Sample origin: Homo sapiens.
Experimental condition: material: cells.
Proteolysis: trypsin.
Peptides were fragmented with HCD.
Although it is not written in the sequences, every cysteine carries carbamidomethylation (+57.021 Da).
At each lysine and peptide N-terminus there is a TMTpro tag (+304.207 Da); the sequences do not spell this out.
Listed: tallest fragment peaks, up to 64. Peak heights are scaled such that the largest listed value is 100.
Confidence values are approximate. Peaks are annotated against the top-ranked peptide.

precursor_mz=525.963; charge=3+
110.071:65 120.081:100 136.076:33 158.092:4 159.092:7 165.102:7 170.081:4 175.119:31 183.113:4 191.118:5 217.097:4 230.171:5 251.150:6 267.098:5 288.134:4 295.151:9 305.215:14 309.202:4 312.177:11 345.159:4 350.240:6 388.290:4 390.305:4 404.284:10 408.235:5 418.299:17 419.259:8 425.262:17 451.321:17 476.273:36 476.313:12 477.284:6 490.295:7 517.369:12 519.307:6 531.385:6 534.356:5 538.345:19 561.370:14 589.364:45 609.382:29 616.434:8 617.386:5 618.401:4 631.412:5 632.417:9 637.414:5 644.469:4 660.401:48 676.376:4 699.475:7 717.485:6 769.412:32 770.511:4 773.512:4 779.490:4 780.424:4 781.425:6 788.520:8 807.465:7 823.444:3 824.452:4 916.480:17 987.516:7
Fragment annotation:
175.119	y1 +R
312.177	y2 +H
425.262	y3 +L
538.345	y4 +I
609.382	y5 +A
769.412	y6 +C
916.480	y7 +F
987.516	y8 +A
419.259	b1 +N
476.273	b2 +G
589.364	b3 +L
660.401	b4 +A
807.465	b5 +F
158.092	y1-NH3
295.151	y2-NH3
408.235	y3-NH3
561.370	a3
251.150	internal LH
345.159	internal CAI
110.071	Imm-H
120.081	Imm-F
305.215	cleaved tag
Best hit: NGLAFCAILHR
Confidence: high, 99%
PTMs: only the fixed ones | Theoretical neutral mass: 1574.8676 Da | Explained intensity: 65% | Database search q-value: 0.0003 | Taxon: Homo sapiens | Neutral mass: 1574.867 Da | Residues whose order the peaks leave open: none